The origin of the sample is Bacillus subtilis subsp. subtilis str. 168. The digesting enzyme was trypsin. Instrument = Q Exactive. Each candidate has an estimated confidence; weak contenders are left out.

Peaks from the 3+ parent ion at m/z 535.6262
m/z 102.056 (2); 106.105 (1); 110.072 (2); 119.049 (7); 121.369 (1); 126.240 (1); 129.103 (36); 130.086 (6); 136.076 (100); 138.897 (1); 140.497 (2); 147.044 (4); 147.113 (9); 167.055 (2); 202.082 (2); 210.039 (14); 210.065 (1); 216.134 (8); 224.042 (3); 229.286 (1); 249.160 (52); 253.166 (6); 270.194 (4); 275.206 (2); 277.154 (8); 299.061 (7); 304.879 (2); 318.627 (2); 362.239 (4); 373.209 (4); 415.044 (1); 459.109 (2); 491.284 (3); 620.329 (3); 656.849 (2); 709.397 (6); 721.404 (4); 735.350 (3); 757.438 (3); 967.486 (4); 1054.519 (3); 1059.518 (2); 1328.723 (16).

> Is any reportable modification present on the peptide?
Nope.

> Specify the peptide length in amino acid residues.
13 residues.

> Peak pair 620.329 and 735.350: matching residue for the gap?
Gap 115.021: aspartate (D), residue mass 115.027.

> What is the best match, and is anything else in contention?
YIIRPNIDEESKK - firm

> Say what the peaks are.
| m/z | ion |
|---|---|
| 102.056 | Imm-E |
| 129.103 | y1-H2O |
| 130.086 | y1-NH3 |
| 136.076 | Imm-Y |
| 147.113 | y1 |
| 216.134 | SK internal |
| 249.160 | a2 |
| 270.194 | IR internal |
| 275.206 | y2 |
| 277.154 | b2 |
| 362.239 | y3 |
| 491.284 | y4 |
| 620.329 | y5 |
| 721.404 | y12++ |
| 735.350 | y6 |
| 757.438 | b6 |
| 1059.518 | y9 |
| 1328.723 | y11 |

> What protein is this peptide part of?
Small ribosomal subunit protein bS6 (rpsF, P21468), residues 8 to 20.

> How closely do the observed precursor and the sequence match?
That is an error of -0.1 ppm, since the calculated m/z is 535.6263.